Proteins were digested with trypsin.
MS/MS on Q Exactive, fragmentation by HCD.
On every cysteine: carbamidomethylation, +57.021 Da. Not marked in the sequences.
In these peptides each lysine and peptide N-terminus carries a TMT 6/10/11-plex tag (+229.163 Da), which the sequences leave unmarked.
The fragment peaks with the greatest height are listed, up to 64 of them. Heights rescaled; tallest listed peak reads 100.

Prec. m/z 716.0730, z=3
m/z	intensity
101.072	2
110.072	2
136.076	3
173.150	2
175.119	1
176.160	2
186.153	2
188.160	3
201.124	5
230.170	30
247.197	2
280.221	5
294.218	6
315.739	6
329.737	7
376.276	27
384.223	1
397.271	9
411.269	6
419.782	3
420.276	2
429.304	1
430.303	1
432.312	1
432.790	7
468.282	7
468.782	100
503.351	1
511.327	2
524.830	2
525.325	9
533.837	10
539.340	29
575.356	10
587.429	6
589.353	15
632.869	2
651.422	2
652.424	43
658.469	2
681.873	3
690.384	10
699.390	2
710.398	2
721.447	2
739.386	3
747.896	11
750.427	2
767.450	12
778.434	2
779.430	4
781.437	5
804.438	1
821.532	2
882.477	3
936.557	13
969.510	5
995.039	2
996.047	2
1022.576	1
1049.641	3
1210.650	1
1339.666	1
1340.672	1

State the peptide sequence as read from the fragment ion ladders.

The precursor m/z of 716.0730 at charge 3+ translates to a neutral mass of 2145.197 Da.

y series | from C-terminus | start H2O + H+ (19.018):
y1 376.276: +357.258 = K(+229.16)
y2 539.340: +163.064 = Y
y3 652.424: +113.084 = L/I
y4 767.450: +115.026 = possibly D
y5 882.477: +115.027 = D
y6 969.510: +87.033 = S
y8 1210.650: +241.140 = a gap that may be L/I + Q (this step gives no order)
How far from the last y ion to MH+? 935.55 = a stretch of undetermined residues

b series, N-terminal end first, starting from the mass of a proton (1.007):
b1 587.429: +586.422 = K(+229.16) with the terminal +229.16
b2 658.469: +71.040 = A
b3 821.532: +163.063 = Y
b4 936.557: +115.025 = D
b5 1049.641: +113.084 = L/I

From b 1049.641, y 969.510 and the neutral mass: 128.06 = Q

So far the sequence reads KAYDLQSD<115.026>LYK, with masses in place of the unread parts. L stands for leucine or isoleucine, which have the same mass.

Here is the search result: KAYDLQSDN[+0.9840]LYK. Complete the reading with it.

N[+0.9840] weighs 115.027, for the gap of 115.026.
The whole peptide comes to 2145.193 Da, against 2145.197 measured.

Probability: 0.99
Interpreted peaks:
376.276: y_1
539.340: y_2
652.424: y_3
767.450: y_4
882.477: y_5
969.510: y_6
1210.650: y_8
587.429: b_1
294.218: b_1^2
658.469: b_2
329.737: b_2^2
821.532: b_3
411.269: b_3^2
936.557: b_4
468.782: b_4^2
1049.641: b_5
525.325: b_5^2
589.353: b_6^2
632.869: b_7^2
690.384: b_8^2
747.896: b_9^2
804.438: b_10^2
750.427: y_4-NH3
681.873: b_8-NH3^2
739.386: b_9-NH3^2
710.398: precursor-NH3^3
101.072: immonium Q
136.076: immonium Y
230.170: intact tag